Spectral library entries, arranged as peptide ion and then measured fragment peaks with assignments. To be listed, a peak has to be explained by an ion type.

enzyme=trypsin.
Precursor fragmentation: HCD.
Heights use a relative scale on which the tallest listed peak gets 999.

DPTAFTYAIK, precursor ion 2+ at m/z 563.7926
-----
120.081 Th / 619 (immonium F)
129.103 Th / 322 (y1-18)
130.087 Th / 258 (y1-17)
136.076 Th / 236 (immonium Y)
145.098 Th / 165 (internal TA-28)
147.114 Th / 480 (y1)
155.082 Th / 133 (internal TA-18)
171.113 Th / 160 (internal PT-28)
173.093 Th / 105 (internal TA)
181.098 Th / 90 (internal PT-18)
185.093 Th / 999 (a2)
191.119 Th / 49 (internal AF-28)
195.078 Th / 135 (b2-18)
199.109 Th / 83 (internal PT)
207.115 Th / 39 (internal YA-28)
213.088 Th / 420 (b2)
219.114 Th / 45 (internal AF)
221.130 Th / 36 (internal FT-28)
235.109 Th / 85 (internal YA)
249.125 Th / 72 (internal FT)
252.136 Th / 77 (internal PTA-18)
260.198 Th / 259 (y2)
265.120 Th / 81 (internal TY)
270.147 Th / 67 (internal PTA)
286.142 Th / 44 (a3)
296.125 Th / 368 (b3-18)
302.152 Th / 84 (internal TAF-18)
314.136 Th / 327 (b3)
318.144 Th / 54 (internal TYA-18)
320.162 Th / 100 (internal TAF)
331.235 Th / 260 (y3)
336.157 Th / 251 (internal TYA)
367.164 Th / 174 (b4-18)
385.177 Th / 70 (b4)
394.179 Th / 99 (internal FTY-18)
412.190 Th / 105 (internal FTY)
449.244 Th / 36 (y8-17(2+))
483.226 Th / 214 (internal AFTY)
494.302 Th / 289 (y4)
506.281 Th / 82 (y9(2+))
595.348 Th / 362 (y5)
681.332 Th / 36 (internal PTAFTY)
724.401 Th / 54 (y6-18)
742.417 Th / 553 (y6)
813.457 Th / 447 (y7)
896.489 Th / 50 (y8-18)
914.502 Th / 419 (y8)
-----
Assignment confidence: 0.99

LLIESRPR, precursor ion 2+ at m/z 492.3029
-----
112.088 Th / 179 (immonium R-17)
157.108 Th / 58 (y1-18)
158.093 Th / 36 (y1-17)
175.120 Th / 319 (y1)
199.181 Th / 999 (a2)
227.176 Th / 623 (b2)
243.134 Th / 58 (internal IE)
255.146 Th / 43 (y2-17)
258.157 Th / 451 (y4(2+))
272.172 Th / 216 (y2)
379.220 Th / 357 (y6(2+))
427.248 Th / 31 (y7-17(2+))
435.763 Th / 503 (y7(2+))
483.300 Th / 58 (prec-18(2+))
498.281 Th / 214 (y4-17)
515.307 Th / 176 (y4)
626.336 Th / 30 (y5-18)
627.323 Th / 341 (y5-17)
644.349 Th / 371 (y5)
740.407 Th / 464 (y6-17)
757.434 Th / 566 (y6)
853.489 Th / 169 (y7-17)
870.521 Th / 100 (y7)
-----
Assignment confidence: 0.99

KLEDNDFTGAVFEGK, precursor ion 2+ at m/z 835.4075
-----
120.082 Th / 364 (immonium F)
129.103 Th / 999 (y1-18)
130.087 Th / 101 (y1-17)
147.114 Th / 201 (y1)
171.114 Th / 43 (internal AV)
186.125 Th / 621 (y2-18)
204.135 Th / 671 (y2)
214.194 Th / 40 (a2)
224.178 Th / 48 (b2-18)
225.161 Th / 48 (b2-17)
228.136 Th / 36 (internal GAV)
242.188 Th / 72 (b2)
243.135 Th / 33 (internal LE)
249.127 Th / 34 (internal FT)
277.120 Th / 59 (internal FE)
315.168 Th / 283 (y3-18)
329.182 Th / 51 (internal TGAV)
333.179 Th / 223 (y3)
334.141 Th / 47 (internal FEG)
353.221 Th / 69 (b3-18)
371.234 Th / 100 (b3)
480.247 Th / 463 (y4)
486.260 Th / 113 (b4)
501.734 Th / 49 (b9-18(2+))
546.253 Th / 32 (b10(2+))
579.319 Th / 160 (y5)
650.356 Th / 68 (y6)
698.307 Th / 41 (b6-17)
707.377 Th / 170 (y7)
715.325 Th / 118 (b6)
808.425 Th / 181 (y8)
826.406 Th / 56 (prec-18(2+))
826.901 Th / 68 (prec-17(2+))
862.388 Th / 61 (b7)
955.499 Th / 120 (y9)
963.439 Th / 72 (b8)
1020.477 Th / 100 (b9)
1063.508 Th / 54 (a10)
1070.519 Th / 85 (y10)
1073.505 Th / 53 (b10-18)
1074.481 Th / 53 (b10-17)
1075.489 Th / 61 (b10-17 iso1)
1091.505 Th / 274 (b10)
1172.569 Th / 30 (b11-18)
1173.541 Th / 43 (b11-17)
1184.565 Th / 102 (y11)
1190.571 Th / 240 (b11)
1299.591 Th / 73 (y12)
1337.643 Th / 57 (b12)
1428.635 Th / 168 (y13)
1466.694 Th / 49 (b13)
1541.712 Th / 73 (y14)
-----
Assignment confidence: 0.99

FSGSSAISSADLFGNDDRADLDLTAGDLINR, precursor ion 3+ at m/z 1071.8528
-----
120.081 Th / 999 (immonium F)
175.120 Th / 639 (y1)
207.114 Th / 178 (a2)
235.111 Th / 150 (b2)
274.121 Th / 101 (b3-18)
515.336 Th / 208 (y4)
519.226 Th / 96 (b6-18)
771.918 Th / 103 (y14(2+))
829.432 Th / 156 (y15(2+))
972.539 Th / 246 (y9)
1037.510 Th / 86 (y19-17(2+))
1046.012 Th / 114 (y19(2+))
1046.510 Th / 192 (y19(2+) iso1)
1102.567 Th / 268 (y20(2+))
1151.548 Th / 125 (y21-17(2+))
1160.071 Th / 123 (y21(2+))
1195.592 Th / 150 (y22(2+))
1200.674 Th / 112 (y11)
1239.111 Th / 173 (y23(2+))
1239.602 Th / 367 (y23(2+) iso1)
1282.629 Th / 728 (y24(2+))
1339.184 Th / 207 (y25(2+))
1339.675 Th / 392 (y25(2+) iso1)
1374.685 Th / 150 (y26(2+))
-----
Assignment confidence: 0.99